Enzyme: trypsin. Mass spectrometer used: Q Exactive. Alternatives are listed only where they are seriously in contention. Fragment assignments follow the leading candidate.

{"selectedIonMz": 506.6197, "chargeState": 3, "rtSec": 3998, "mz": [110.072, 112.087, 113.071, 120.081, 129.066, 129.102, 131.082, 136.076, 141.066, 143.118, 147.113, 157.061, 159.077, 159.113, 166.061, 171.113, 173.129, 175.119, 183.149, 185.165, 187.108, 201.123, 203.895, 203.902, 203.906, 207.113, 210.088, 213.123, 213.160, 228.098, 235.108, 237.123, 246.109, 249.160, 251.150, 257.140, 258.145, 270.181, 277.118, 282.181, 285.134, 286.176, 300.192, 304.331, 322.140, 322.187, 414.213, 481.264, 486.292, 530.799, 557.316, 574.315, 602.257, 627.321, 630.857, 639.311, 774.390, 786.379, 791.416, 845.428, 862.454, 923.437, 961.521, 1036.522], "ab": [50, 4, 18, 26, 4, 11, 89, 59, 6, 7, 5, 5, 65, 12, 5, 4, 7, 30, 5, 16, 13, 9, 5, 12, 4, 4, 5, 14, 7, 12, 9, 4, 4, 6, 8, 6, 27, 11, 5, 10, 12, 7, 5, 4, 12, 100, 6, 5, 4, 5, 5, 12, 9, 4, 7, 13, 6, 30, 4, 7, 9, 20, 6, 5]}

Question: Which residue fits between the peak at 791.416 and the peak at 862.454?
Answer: A residue mass of 71.037, that of alanine (A), matches the observed gap of 71.038.

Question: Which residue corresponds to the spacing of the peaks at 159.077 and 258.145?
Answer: The two peaks differ by 99.068; this matches valine (V), residue mass 99.068.

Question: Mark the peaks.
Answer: imm(R-17) (112.087); imm(F) (120.081); a2 (131.082); b2-18 (141.066); b2 (159.077); y1 (175.119); b3 (258.145); int VVA (270.181); int VLS-18 (282.181); int SVV (286.176); int VLS (300.192); y8^2+ (481.264); y9^2+ (530.799); y4 (557.316); y10^2+ (574.315); y5-17 (627.321); y11^2+ (630.857); y6-17 (774.390); y6 (791.416); y7-17 (845.428); y7 (862.454)

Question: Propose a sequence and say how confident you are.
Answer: SAVLSVVAFSPRER [firm]
Apparently also in the isolation window: ASSAYIHFTTDFR, charge 3, m/z 505.91; its peaks: b3 (246.109); y2 (322.187); y5 (639.311); y6 (786.379); y7 (923.437); y8 (1036.522)